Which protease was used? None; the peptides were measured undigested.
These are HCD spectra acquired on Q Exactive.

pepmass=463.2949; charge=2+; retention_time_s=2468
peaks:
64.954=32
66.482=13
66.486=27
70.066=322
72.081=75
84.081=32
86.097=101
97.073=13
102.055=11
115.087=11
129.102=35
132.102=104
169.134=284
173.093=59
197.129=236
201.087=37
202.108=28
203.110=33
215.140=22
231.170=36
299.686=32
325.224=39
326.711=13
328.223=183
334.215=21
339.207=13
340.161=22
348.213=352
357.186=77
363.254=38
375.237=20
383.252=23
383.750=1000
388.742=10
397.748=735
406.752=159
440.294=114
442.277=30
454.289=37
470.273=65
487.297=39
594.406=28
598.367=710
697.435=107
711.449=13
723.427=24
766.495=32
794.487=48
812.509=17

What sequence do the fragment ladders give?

The precursor m/z of 463.2949 at charge 2+ translates to a neutral mass of 924.575 Da.

The y-ion series, read from the C-terminus, with a start of 19.018 (water plus a proton):
y1 132.102: +113.084 = L/I
y2 231.170: +99.068 = V
y3 328.223: +97.053 = P
Last y ion to MH+: 597.36 = a gap, not read here

Starting from a proton (1.007), the b series reads from the N-terminus:
b2 201.087: +200.080 = perhaps A + E, or C + P (order unknown)
b3 357.186: +156.099 = R
b4 470.273: +113.087 = L/I
b5 598.367: +128.094 = K
b7 794.487: +196.120 = perhaps P + V (order unknown)
The last b ion falls 113.08 short of MH+ minus water, which corresponds to L/I

Partial sequence: {200.080}RLKPVL. Read L as L or I.

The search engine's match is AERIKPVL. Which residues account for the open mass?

AE weighs 200.080, for the gap of 200.080.
Peptide mass: 924.576 Da (calculated).

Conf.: 0.99
Ion assignments: 132.10 is y1 +L; 231.17 is y2 +V; 328.22 is y3 +P; 363.25 is y6 2+ +RIK; 201.09 is b2 +AE; 357.19 is b3 +R; 470.27 is b4 +I; 598.37 is b5 +K; 299.69 is b5 2+; 348.21 is b6 2+ +P; 794.49 is b7 +V; 397.75 is b7 2+; 340.16 is b3-NH3; 339.21 is b6-H2O 2+; 388.74 is b7-H2O 2+; 173.09 is a2; 442.28 is a4; 766.50 is a7; 454.29 is precursor-H2O 2+; 169.13 is int. PV-CO; 197.13 is int. PV; 325.22 is int. KPV; 70.07 is P immonium; 72.08 is V immonium; 84.08 is K-NH3 immonium; 86.10 is L/I immonium; 102.06 is E immonium